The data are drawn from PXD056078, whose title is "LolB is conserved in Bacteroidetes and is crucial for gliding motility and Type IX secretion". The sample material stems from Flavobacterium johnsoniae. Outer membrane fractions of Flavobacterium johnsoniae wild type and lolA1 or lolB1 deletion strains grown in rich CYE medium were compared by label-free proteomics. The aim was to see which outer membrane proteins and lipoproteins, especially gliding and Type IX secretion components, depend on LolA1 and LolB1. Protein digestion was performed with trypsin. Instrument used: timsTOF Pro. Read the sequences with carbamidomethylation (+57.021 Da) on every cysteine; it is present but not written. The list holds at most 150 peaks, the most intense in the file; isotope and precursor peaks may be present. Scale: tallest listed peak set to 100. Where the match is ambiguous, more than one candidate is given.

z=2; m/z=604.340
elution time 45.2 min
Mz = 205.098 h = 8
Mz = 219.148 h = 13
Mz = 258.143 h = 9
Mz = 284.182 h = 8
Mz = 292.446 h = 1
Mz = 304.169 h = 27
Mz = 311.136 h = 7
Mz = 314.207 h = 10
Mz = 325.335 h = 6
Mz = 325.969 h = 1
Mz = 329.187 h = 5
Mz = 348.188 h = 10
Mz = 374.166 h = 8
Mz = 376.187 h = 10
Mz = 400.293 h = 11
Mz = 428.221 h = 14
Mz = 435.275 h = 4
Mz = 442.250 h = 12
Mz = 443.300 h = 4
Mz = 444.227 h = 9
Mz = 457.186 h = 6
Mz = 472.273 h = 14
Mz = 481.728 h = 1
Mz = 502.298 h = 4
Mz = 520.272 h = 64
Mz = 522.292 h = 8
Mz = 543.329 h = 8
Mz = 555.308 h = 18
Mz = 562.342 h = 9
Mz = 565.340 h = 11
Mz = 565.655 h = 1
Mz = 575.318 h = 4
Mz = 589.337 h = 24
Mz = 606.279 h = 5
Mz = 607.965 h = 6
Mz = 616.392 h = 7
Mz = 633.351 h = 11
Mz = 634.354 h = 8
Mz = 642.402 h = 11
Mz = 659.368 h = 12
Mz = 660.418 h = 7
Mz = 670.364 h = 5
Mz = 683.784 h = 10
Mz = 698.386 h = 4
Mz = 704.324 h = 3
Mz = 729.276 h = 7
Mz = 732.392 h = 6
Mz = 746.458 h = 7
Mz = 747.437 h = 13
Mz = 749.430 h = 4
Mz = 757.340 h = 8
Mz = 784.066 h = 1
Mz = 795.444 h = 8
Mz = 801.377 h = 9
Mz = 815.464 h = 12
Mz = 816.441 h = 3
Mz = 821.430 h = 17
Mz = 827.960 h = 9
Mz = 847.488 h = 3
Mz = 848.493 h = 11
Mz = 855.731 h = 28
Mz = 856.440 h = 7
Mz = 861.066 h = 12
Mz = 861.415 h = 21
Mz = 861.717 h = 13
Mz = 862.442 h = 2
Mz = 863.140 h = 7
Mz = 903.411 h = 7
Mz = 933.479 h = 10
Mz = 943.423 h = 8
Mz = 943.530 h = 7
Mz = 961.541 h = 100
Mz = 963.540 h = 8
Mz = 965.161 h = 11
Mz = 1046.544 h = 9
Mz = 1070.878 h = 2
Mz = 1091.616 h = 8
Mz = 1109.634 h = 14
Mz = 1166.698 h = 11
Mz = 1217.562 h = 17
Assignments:
mz,ion
219.148,a2
258.143,y2-H2O
304.169,b3
444.227,b5-H2O
472.273,y9-H2O^2
520.272,y4
575.318,b6
633.351,y5
634.354,y5 M+1
746.458,y6
847.488,y7
943.530,y9-H2O
961.541,y9
ID: VFGGTILPFEK, high
Modifications: none
Chemical formula: C59H90N12O15
Bond coverage: 6 of 10
Measured neutral mass: 1206.665 Da